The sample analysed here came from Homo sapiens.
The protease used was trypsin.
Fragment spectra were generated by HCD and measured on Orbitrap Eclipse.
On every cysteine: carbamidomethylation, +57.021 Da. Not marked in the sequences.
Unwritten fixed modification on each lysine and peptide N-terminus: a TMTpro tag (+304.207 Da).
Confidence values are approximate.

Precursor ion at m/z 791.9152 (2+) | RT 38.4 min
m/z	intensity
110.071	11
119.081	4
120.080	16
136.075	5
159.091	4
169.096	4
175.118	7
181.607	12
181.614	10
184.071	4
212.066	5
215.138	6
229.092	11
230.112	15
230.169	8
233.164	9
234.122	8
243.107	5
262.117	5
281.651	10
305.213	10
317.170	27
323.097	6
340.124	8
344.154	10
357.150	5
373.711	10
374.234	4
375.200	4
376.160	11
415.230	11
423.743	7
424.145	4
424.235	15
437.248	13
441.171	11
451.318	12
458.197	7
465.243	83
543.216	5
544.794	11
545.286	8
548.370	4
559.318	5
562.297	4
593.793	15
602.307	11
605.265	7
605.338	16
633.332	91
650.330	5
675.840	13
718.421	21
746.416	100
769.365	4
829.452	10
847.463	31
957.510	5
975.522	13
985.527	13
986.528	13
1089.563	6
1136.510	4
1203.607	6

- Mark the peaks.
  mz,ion
120.080,Imm-F
169.096,int(PA)
215.138,y2-H2O
229.092,int(NN)
230.112,int(TQ)
234.122,int(NF-CO)
243.107,int(QN)
262.117,int(NF)
305.213,intact tag
344.154,int(TQN)
357.150,int(QNN)
375.200,int(NFL)
376.160,int(NNF)
437.248,a1
458.197,int(TQNN)
465.243,b1
562.297,b2
605.338,a3
633.332,b3
718.421,a4
746.416,b4
829.452,b5-H2O
847.463,b5
957.510,b6-H2O
975.522,b6
1089.563,b7
1203.607,b8

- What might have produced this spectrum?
  CPAITQNNFLT - high

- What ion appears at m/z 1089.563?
  The signal at m/z 1089.563 corresponds to b7, namely the first 7 residues (CPAITQN), charge 1+.

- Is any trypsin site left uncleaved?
  No missed cleavages.